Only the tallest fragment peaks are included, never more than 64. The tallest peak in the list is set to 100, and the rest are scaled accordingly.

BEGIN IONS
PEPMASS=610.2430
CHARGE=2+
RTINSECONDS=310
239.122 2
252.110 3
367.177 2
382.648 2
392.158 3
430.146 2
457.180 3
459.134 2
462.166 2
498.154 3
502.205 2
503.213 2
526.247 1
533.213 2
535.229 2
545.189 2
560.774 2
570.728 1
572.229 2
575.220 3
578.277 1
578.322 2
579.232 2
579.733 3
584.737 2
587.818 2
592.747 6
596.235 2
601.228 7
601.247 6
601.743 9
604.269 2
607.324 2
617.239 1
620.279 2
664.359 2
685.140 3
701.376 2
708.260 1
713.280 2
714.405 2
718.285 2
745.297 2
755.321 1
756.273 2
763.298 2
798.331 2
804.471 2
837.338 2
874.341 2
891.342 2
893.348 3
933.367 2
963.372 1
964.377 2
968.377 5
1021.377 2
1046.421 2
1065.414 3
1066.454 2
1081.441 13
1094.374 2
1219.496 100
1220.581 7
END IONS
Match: HNSYTC[+57.0215]EATH - 0.70
Peaks accounted for: 617.239 is y5, 718.285 is y6 +T, 968.377 is y8 +SY, 252.110 is b2 +HN, 502.205 is b4 +SY, 763.298 is b6 +TC[+57.0215], 963.372 is b8 +EA, 1065.414 is y9-NH3, 601.247 is p-H2O²⁺, 964.377 is b8 M+1

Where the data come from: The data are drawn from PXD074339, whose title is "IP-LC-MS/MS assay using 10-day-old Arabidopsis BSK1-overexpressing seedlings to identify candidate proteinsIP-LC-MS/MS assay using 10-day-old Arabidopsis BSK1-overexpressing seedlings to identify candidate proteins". Species: Arabidopsis thaliana. Enzyme: trypsin. Instrument: timsTOF Pro, CID.